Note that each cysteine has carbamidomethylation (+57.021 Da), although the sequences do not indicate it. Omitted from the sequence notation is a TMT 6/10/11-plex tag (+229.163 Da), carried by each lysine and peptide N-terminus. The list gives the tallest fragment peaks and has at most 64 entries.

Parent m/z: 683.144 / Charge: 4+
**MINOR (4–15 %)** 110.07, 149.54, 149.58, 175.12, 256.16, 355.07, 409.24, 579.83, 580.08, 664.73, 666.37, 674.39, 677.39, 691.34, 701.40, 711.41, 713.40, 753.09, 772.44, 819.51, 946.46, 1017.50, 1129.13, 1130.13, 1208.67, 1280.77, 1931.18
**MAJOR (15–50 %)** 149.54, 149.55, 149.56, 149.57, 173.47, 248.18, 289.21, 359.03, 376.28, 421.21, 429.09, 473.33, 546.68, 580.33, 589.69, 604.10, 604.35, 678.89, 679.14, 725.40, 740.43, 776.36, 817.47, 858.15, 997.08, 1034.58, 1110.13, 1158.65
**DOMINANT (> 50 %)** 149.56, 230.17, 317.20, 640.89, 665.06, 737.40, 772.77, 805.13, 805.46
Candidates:
1. SPPPEPEEKPGLGPMVRPK (confident, 99%)
Mods: only the fixed ones; Calculated monoisotopic mass: 2728.5554 Da; Cleavages seen: 9 of 18; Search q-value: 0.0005; Residues whose order the peaks leave open: P4-E5, P6-E7, P10-R17
Annotated peaks: [(230.17, "intact tag"), (289.21, "a1"), (317.20, "b1"), (376.28, "y1"), (421.21, "internal-PPPE"), (473.33, "y2"), (546.68, "y11³⁺"), (579.83, "y17⁴⁺"), (580.08, "y17⁴⁺ iso1"), (580.33, "y17⁴⁺ iso2"), (589.69, "y12³⁺"), (604.10, "y18⁴⁺"), (604.35, "y18⁴⁺ iso1"), (640.89, "y10²⁺"), (665.06, "y14³⁺"), (678.89, "precursor-NH3⁴⁺"), (679.14, "precursor-NH3⁴⁺ iso1"), (713.40, "internal-PEEK"), (725.40, "b9²⁺"), (737.40, "b5"), (740.43, "y16³⁺"), (753.09, "b17³⁺"), (772.77, "y17³⁺"), (805.13, "y18³⁺"), (805.46, "y18³⁺ iso1"), (819.51, "y11²⁺"), (997.08, "y14²⁺"), (1110.13, "y16²⁺"), (1129.13, "b17²⁺"), (1158.65, "y17²⁺"), (1280.77, "y10")]

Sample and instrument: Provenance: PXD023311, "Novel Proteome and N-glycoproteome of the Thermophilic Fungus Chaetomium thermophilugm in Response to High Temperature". The sample derives from Thermochaetoides thermophila. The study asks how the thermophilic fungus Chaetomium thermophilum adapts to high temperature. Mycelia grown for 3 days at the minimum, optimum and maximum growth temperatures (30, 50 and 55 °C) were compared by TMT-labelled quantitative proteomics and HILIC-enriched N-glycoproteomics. Experimental condition: strain: CGMCC 3.17990; material: mycelium; medium: CCM medium; time: 3 days growth; temperature: 30, 50 and 55 °C mixed in one TMT set; fraction: 8. Protease used: trypsin. Peptides were fragmented with HCD and the spectra were recorded on Q Exactive Plus.